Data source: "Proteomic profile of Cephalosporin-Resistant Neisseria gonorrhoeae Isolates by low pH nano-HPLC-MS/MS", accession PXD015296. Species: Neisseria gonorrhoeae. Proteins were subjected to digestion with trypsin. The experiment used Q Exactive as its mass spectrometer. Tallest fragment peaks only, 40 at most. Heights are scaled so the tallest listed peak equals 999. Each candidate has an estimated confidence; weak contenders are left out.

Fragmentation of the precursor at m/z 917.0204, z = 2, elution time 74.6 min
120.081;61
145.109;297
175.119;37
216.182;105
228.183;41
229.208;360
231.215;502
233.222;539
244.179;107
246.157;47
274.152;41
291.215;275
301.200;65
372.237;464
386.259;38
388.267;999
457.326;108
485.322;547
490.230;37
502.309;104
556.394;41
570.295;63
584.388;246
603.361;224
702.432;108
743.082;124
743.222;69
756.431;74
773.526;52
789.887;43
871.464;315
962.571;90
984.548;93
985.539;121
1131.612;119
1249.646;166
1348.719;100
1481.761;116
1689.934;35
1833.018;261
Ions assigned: 291.215 y_1 +K[+144.1021] | 388.267 y_2 +P | 502.309 y_3 +N | 603.361 y_4 +T | 702.432 y_5 +V | 962.571 y_7 +LF | 1249.646 y_10 +GDD | 1348.719 y_11 +V | 244.179 b_1 +[+144.1021]-V | 372.237 b_2 +Q | 485.322 b_3 +L | 584.388 b_4 +V | 756.431 b_6 +GD | 871.464 b_7 +D | 984.548 b_8 +L | 1131.612 b_9 +F | 216.182 a_1 | 457.326 a_3 | 556.394 a_4 | 120.081 immonium F | 145.109 tag ion
Top candidate: [+144.1021]-VQLVGDDLFVTNPK[+144.1021]
Estimated confidence: high, 99%
Modifications: an iTRAQ 4-plex tag on the N-terminus and an iTRAQ 4-plex tag on K14
Formula: C78[13C]6H137N19[15N]2O24
Error: -1.4 ppm
Explained intensity: 64%
Cleavages seen: 12 of 13